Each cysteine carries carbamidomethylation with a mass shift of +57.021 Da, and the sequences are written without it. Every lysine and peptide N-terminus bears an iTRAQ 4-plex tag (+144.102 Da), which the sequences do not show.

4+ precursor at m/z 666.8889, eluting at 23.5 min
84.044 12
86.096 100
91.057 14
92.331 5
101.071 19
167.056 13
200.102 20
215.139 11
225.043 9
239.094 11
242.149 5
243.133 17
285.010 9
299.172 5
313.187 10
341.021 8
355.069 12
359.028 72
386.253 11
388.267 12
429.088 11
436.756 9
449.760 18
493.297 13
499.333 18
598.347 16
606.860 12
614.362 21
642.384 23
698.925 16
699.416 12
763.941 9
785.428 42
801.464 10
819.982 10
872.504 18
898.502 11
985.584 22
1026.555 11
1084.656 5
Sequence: LQLN[Deamidated]GNLQLELAQVLAQERPK
Assignment confidence: very high, 98%
Mods: deamidation on N4
Molecular formula: C112[13C]6H202N32[15N]2O35
Calculated mass: 2663.5214 Da
Precursor error: +1.9 ppm
Matched intensity: 70%
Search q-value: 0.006
Measured neutral mass: 2663.526 Da
Order not shown by the fragments: L1-Q2, G5-N6, L9-E10, Q17-R19, P20-K21
Peak assignments:
388.27,y2
801.46,y5
872.50,y6
436.76,y6^2
985.58,y7
493.30,y7^2
1084.66,y8
606.86,y9^2
642.38,y10^2
698.93,y11^2
819.98,y13^2
386.25,b2
499.33,b3
614.36,b4
785.43,b6
898.50,b7
1026.56,b8
598.35,y9-NH3^2
200.10,int AQ
215.14,int LE-CO
242.15,int QL
243.13,int LE
299.17,int AQV
313.19,int LAQ
84.04,immonium E-H2O
86.10,immonium L/I
101.07,immonium Q

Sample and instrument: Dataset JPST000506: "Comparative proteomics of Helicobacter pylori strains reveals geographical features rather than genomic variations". Experimental condition: organism: Helicobacter pylori. The protein sample was treated with trypsin for digestion.